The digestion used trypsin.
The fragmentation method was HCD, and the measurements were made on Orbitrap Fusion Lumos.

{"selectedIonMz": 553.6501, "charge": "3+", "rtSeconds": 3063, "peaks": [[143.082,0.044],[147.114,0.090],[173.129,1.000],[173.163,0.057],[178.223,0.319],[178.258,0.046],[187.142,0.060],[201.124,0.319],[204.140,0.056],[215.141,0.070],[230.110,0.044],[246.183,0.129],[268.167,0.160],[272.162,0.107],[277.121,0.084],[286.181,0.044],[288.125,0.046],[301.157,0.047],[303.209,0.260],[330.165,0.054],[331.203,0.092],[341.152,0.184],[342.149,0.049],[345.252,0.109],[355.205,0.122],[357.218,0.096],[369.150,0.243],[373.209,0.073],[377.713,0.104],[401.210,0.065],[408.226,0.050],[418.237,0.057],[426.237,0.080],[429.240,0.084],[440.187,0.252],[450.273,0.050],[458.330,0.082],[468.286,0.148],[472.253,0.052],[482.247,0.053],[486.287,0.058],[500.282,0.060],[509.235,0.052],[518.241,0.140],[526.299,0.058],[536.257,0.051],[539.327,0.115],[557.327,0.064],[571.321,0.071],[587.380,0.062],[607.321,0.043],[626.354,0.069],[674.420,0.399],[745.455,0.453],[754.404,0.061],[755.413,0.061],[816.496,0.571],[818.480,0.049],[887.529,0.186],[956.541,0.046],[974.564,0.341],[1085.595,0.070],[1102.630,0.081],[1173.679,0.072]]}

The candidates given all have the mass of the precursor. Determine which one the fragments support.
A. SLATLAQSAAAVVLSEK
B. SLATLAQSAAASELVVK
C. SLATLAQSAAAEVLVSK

Best fit: B
The b and y ion matches total 12 for A, 17 for B and 12 for C.

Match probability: 0.99
Peaks accounted for: 147.114 (y1), 246.183 (y2), 345.252 (y3), 173.129 (y3^2), 458.330 (y4), 587.380 (y5), 674.420 (y6), 745.455 (y7), 816.496 (y8), 887.529 (y9), 974.564 (y10), 1102.630 (y11), 1173.679 (y12), 201.124 (b2), 272.162 (b3), 373.209 (b4), 486.287 (b5), 557.327 (b6), 956.541 (y10-18), 1085.595 (y11-17), 355.205 (b4-18), 468.286 (b5-18), 539.327 (b6-18), 754.404 (b8-18), 755.413 (b8-17), 143.082 (int AA), 215.141 (int TL), 330.165 (int SEL), 357.218 (int ATLA), 429.240 (int SELV)